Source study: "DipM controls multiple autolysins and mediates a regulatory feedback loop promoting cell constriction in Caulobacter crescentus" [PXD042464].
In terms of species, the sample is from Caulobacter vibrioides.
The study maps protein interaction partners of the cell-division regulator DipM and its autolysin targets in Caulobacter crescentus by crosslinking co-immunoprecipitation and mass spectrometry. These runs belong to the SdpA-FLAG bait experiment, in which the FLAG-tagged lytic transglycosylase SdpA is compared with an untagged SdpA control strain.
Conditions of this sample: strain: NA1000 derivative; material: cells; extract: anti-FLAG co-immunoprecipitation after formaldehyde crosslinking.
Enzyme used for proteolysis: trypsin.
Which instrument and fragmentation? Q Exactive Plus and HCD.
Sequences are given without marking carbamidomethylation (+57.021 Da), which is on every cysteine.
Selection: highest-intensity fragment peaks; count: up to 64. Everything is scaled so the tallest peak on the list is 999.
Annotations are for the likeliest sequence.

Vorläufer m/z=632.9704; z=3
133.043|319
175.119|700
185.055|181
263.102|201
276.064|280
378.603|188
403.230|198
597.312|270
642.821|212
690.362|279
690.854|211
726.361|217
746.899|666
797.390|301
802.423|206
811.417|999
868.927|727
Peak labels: 175.119 is y1 +R | 597.312 is y4 +FFQ | 726.361 is y5 +E | 797.390 is y6 +A | 690.362 is y11++ | 746.899 is y12++ +L | 811.417 is y13++ +E | 868.927 is y14++ +D | 276.064 is b2 +CD | 133.043 is a1
Suggested sequence: CDELERPTVAEFFQR
Match confidence: near certain
Alternatives: none close
Elemental formula: C82H125N23O27S
Calculated mass: 1895.8836 Da
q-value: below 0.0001
Species: Caulobacter vibrioides
Order taken from the database: E5-V9, F12-Q14